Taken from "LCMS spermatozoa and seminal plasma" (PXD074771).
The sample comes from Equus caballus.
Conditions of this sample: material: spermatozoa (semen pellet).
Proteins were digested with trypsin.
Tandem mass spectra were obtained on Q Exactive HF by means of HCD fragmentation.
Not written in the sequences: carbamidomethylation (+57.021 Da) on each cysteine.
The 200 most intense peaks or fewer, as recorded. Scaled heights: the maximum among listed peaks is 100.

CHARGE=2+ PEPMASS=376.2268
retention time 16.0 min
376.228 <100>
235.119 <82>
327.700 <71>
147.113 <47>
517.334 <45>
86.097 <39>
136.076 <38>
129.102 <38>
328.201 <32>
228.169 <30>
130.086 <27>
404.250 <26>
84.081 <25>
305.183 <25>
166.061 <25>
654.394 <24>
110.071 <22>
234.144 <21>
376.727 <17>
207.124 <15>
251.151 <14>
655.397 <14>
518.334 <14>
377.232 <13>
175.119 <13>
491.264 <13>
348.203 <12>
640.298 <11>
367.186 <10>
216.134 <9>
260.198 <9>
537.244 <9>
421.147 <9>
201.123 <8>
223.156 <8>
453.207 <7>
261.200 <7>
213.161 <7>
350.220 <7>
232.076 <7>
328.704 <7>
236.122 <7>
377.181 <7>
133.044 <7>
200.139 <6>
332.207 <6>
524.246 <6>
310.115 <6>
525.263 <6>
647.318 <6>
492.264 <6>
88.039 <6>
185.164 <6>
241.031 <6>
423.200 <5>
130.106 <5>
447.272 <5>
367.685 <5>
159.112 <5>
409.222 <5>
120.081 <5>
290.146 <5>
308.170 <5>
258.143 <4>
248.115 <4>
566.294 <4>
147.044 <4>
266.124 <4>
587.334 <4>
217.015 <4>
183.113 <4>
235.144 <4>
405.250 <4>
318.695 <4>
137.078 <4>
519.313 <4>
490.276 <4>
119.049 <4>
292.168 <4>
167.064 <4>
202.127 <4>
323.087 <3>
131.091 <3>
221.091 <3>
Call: PHIVASK 99%
Elemental formula: C34H58N10O9
Monoisotopic mass: 750.4388 Da
Error: +0.3 ppm
Explained intensity: 69%
Backbone bonds with an ion: 6 of 6
Source protein: L-lactate dehydrogenase (LDHAL6B, A0A9L0SXS2)
Protein positions: 116-122
Protein's organism: Equus caballus
Termini: one end was not made by the enzyme
Residues whose order the peaks leave open: none
Identified fragments:
imm K-NH3	84.081
imm L/I	86.097
imm H	110.071
y1-H2O	129.102
y1-NH3	130.086
y1-H2O isotope	130.106
y1-NH3 isotope	131.091
y1	147.113
internal-IV-CO	185.164
a2	207.124
internal-IV	213.161
y2-H2O	216.134
internal-HI-CO	223.156
y2	234.144
b2	235.119
b2 isotope	236.122
internal-HI	251.151
internal-VAS	258.143
y3	305.183
y6-H2O^2+	318.695
y6^2+	327.700
y6^2+ isotope	328.201
y6^2+ 2nd isotope	328.704
b3	348.203
internal-HIV	350.220
prec^2+	376.228
prec^2+ isotope	376.727
prec^2+ 2nd isotope	377.232
y4	404.250
y4 isotope	405.250
b4	447.272
y5	517.334
y5 isotope	518.334
b6-H2O	587.334
y6	654.394
y6 isotope	655.397